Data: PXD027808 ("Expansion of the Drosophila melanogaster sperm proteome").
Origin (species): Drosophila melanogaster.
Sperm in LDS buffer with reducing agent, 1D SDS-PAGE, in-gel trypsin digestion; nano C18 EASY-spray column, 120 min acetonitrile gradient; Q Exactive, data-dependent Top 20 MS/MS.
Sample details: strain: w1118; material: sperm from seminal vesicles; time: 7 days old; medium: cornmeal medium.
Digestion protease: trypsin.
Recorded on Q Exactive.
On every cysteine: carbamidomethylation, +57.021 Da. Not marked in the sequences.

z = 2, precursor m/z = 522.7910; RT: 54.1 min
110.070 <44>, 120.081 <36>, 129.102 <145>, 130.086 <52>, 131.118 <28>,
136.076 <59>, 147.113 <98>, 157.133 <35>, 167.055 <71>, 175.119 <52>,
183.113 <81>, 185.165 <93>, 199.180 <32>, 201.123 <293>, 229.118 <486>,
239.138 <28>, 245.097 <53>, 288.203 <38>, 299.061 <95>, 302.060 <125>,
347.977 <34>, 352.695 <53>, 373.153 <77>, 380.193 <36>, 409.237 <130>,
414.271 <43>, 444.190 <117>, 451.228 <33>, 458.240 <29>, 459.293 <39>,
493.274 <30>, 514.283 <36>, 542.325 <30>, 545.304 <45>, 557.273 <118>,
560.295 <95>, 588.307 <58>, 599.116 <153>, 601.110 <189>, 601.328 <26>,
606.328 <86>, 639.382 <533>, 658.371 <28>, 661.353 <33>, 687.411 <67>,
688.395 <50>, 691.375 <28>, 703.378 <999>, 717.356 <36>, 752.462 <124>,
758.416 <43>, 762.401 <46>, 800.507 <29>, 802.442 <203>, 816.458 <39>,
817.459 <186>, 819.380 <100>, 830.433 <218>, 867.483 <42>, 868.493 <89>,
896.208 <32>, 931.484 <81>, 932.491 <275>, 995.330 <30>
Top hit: IDLPM[Oxidation]QALK, probability 99%
Mods: oxidation on M5 | Matched intensity: 50% | Bonds covered: 6 of 8 | Protein: Male fertility factor kl3 (kl-3, A8Y5B7) | Observed mass: 1043.567 Da | Stretches of unproven order: Q6-L8
Assignments:
110.070 <44> "n/a", 120.081 <36> "n/a", 129.102 <145> "y1-18", 130.086 <52> "y1-17", 131.118 <28> "n/a",
136.076 <59> "n/a", 147.113 <98> "y1", 157.133 <35> "n/a", 167.055 <71> "n/a", 175.119 <52> "n/a",
183.113 <81> "n/a", 185.165 <93> "n/a", 199.180 <32> "n/a", 201.123 <293> "a2", 229.118 <486> "b2",
239.138 <28> "n/a", 245.097 <53> "n/a", 288.203 <38> "n/a", 299.061 <95> "n/a", 302.060 <125> "n/a",
347.977 <34> "n/a", 352.695 <53> "n/a", 373.153 <77> "int PM[Oxidation]Q", 380.193 <36> "n/a", 409.237 <130> "n/a",
414.271 <43> "n/a", 444.190 <117> "int PM[Oxidation]QA", 451.228 <33> "n/a", 458.240 <29> "n/a", 459.293 <39> "y4",
493.274 <30> "n/a", 514.283 <36> "precursor-17^2+", 542.325 <30> "n/a", 545.304 <45> "n/a", 557.273 <118> "int PM[Oxidation]QAL",
560.295 <95> "n/a", 588.307 <58> "n/a", 599.116 <153> "n/a", 601.110 <189> "n/a", 601.328 <26> "n/a",
606.328 <86> "y5", 639.382 <533> "y6-64", 658.371 <28> "n/a", 661.353 <33> "n/a", 687.411 <67> "n/a",
688.395 <50> "n/a", 691.375 <28> "n/a", 703.378 <999> "y6", 717.356 <36> "n/a", 752.462 <124> "y7-64",
758.416 <43> "n/a", 762.401 <46> "n/a", 800.507 <29> "n/a", 802.442 <203> "n/a", 816.458 <39> "y7",
817.459 <186> "n/a", 819.380 <100> "n/a", 830.433 <218> "n/a", 867.483 <42> "n/a", 868.493 <89> "n/a",
896.208 <32> "n/a", 931.484 <81> "y8", 932.491 <275> "n/a", 995.330 <30> "n/a"